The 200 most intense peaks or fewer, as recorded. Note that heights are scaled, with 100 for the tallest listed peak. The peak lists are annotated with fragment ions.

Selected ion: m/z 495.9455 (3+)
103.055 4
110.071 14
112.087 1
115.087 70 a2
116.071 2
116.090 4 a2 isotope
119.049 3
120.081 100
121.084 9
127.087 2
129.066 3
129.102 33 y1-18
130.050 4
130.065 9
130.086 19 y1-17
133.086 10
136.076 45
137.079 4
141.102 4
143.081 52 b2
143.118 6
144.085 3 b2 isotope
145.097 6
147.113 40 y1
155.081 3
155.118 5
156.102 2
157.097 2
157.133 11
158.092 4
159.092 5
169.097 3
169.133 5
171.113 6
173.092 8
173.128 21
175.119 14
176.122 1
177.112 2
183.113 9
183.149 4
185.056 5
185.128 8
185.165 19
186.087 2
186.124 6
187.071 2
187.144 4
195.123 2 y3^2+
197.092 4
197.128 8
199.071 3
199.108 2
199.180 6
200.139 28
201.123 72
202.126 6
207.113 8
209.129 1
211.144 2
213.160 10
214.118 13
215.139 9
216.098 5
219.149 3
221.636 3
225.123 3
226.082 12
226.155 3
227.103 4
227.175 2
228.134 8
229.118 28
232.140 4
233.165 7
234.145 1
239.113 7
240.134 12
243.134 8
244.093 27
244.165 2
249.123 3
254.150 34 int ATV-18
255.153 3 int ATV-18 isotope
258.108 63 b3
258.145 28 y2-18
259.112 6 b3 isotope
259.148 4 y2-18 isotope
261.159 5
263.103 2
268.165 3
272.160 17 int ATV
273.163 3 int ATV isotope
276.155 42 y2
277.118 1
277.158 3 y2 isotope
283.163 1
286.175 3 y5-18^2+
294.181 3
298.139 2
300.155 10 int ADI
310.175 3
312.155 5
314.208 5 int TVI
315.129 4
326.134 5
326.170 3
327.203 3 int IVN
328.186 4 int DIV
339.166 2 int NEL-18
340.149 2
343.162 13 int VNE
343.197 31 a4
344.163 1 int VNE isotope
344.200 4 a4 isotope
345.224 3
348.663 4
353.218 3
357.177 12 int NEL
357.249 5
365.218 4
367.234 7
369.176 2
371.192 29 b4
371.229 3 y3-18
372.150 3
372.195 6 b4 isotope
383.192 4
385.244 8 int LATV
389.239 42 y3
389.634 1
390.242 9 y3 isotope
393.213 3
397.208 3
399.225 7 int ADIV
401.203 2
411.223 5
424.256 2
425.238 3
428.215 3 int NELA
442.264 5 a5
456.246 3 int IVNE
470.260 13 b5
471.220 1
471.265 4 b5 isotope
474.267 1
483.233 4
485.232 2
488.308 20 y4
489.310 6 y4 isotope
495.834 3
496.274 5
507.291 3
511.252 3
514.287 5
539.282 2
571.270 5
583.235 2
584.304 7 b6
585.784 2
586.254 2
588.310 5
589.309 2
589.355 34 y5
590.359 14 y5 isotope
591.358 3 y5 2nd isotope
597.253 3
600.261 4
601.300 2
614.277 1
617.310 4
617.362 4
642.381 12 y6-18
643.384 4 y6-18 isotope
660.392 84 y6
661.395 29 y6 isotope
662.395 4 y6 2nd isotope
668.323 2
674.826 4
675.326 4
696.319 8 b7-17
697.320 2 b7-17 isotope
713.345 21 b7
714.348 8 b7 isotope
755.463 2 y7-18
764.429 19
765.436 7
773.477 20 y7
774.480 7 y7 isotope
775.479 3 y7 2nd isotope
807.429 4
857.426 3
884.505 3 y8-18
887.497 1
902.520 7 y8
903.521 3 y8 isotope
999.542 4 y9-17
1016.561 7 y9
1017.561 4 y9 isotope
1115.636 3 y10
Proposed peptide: AADIVNELATVIQ[Deamidated]K - confident
Chemical formula: C65H112N16O23; Mass error: +4.1 ppm; Bonds covered: 12 of 13

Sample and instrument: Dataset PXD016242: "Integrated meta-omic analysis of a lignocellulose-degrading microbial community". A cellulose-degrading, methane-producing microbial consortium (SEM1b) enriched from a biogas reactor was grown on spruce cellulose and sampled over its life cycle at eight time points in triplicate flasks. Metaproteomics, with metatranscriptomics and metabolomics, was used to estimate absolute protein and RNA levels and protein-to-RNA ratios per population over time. Conditions of this sample: organism: SEM1b microbial consortium (Ruminiclostridium thermocellum, Coprothermobacter proteolyticus, Methanothermobacter thermautotrophicus and others); material: cells from culture; medium: spruce cellulose medium; time: 23 h. The enzyme used for digestion was trypsin. Spectra were recorded on Q Exactive using HCD fragmentation.